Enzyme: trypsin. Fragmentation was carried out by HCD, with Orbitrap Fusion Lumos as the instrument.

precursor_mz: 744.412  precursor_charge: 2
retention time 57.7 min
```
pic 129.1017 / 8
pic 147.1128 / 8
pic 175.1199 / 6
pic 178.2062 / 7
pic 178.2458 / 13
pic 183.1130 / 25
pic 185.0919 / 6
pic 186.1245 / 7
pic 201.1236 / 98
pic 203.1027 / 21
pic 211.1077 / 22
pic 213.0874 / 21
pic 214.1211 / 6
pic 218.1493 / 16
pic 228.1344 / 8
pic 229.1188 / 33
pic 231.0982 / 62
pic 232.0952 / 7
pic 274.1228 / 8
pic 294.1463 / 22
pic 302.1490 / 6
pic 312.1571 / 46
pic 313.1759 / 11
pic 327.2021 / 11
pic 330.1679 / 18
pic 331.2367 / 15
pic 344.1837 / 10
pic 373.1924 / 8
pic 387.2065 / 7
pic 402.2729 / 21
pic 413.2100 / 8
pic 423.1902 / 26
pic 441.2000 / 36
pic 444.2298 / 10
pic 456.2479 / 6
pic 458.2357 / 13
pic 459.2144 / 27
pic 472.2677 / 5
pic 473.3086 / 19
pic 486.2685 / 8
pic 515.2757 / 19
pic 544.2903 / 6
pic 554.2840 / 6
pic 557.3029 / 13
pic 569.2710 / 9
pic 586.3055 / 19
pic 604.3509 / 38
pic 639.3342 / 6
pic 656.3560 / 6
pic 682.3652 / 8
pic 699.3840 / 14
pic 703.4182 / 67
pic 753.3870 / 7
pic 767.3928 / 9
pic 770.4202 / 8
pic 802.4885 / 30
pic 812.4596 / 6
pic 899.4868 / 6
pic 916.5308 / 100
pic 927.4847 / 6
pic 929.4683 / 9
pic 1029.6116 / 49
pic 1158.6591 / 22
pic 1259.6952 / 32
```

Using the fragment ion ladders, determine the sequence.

At charge 2+, a precursor m/z of 744.412 gives a neutral mass of 1486.809 Da.

y fragments, read from the C-terminus, starting with one water and one proton (19.018):
y1 147.1128: +128.0950 = K
y2 218.1493: +71.0365 = A
y3 331.2367: +113.0874 = L/I
y4 402.2729: +71.0362 = A
y5 473.3086: +71.0357 = A
y6 604.3509: +131.0423 = M
y7 703.4182: +99.0673 = V
y8 802.4885: +99.0703 = V
y9 916.5308: +114.0423 = N
y10 1029.6116: +113.0808 = L/I
y11 1158.6591: +129.0475 = E
y12 1259.6952: +101.0361 = T
Last y ion to whole peptide (MH+): 228.12 = a gap consistent with D + L/I, or E + V

For the b series, read from the N-terminus and start from a proton (1.007):
b2 229.1188: +228.1115 = a gap consistent with D + L/I, or E + V, or M + P
b3 330.1679: +101.0491 = T
b4 459.2144: +129.0465 = E

Putting the steps together: [228.1115 Da]TELNVVMAALAK. This is not a full sequence. L stands for leucine or isoleucine, which have the same mass.

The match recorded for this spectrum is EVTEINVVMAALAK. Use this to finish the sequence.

Gap 228.1115 -> EV (228.111)
Total: 1486.807 Da calculated, 1486.809 Da from the precursor.

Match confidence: very high, 99%
Fragment assignments: 129.10 y1-H2O | 147.11 y1 | 186.12 NV-CO internal | 201.12 a2 | 203.10 TE-CO internal | 211.11 b2-H2O | 213.09 TE-H2O internal | 214.12 NV internal | 218.15 y2 | 228.13 IN internal | 229.12 b2 | 231.10 TE internal | 274.12 MAA internal | 312.16 b3-H2O | 327.20 INV internal | 330.17 b3 | 331.24 y3 | 344.18 TEI internal | 373.19 VMAA internal | 387.21 MAAL internal | 402.27 y4 | 441.20 b4-H2O | 444.23 NVVM internal | 456.25 EINV internal | 459.21 b4 | 473.31 y5 | 554.28 b5-H2O | 604.35 y6 | 703.42 y7 | 767.39 b7-H2O | 802.49 y8 | 916.53 y9 | 1029.61 y10 | 1158.66 y11 | 1259.70 y12